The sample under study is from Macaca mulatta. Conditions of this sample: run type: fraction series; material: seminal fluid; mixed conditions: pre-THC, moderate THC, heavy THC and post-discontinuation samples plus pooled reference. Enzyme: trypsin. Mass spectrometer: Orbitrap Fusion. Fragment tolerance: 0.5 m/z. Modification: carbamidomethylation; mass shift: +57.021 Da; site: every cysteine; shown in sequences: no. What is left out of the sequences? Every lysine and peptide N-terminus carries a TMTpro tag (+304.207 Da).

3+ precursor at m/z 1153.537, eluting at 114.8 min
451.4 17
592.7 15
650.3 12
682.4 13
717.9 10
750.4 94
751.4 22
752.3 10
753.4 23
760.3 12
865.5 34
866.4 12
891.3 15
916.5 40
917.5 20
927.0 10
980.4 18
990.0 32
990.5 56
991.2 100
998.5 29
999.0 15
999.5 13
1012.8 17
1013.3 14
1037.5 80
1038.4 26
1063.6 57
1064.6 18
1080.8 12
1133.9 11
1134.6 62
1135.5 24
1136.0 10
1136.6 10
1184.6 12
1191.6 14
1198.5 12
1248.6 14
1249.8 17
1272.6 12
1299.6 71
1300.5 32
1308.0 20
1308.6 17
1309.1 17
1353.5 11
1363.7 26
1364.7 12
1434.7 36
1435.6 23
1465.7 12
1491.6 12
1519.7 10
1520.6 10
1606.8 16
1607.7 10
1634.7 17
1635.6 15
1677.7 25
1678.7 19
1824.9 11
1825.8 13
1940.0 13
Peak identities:
451.4  y1+
750.4  y4+
865.5  y5+
980.4  y6+
1037.5  y7+
1184.6  y8+
592.7  y8++
1299.6  y9+
650.3  y9++
1519.7  y11+
760.3  y11++
1634.7  y12+
891.3  y13++
927.0  y14++
1012.8  y16++
1198.5  y21++
1353.5  y23++
682.4  b3+
753.4  b4+
916.5  b5+
1063.6  b6+
1191.6  b8+
1248.6  b9+
1363.7  b10+
1434.7  b11+
717.9  b11++
1491.6  b12+
1606.8  b13+
1677.7  b14+
1824.9  b15+
1940.0  b16+
999.0  b17++
1080.8  b18++
990.0  b17-H2O++
1134.6  b7+ or y19++
751.4  y4+ isotope
866.4  y5+ isotope
917.5  b5+ isotope
1038.4  y7+ isotope
1064.6  b6+ isotope
1300.5  y9+ isotope
1364.7  b10+ isotope
1435.6  b11+ isotope
1607.7  b13+ isotope
1635.6  y12+ isotope
1678.7  b14+ isotope
1825.8  b15+ isotope
Match: LTYAYFAGGDAGDAFDGYDFGDDPSDK
Reliability: 99%
Not ruled out: none
Calculated mass: 3457.5760 Da
Bond coverage: 21 of 26
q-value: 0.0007
Order taken from the database: L1-Y3, A7-G8, P24-D26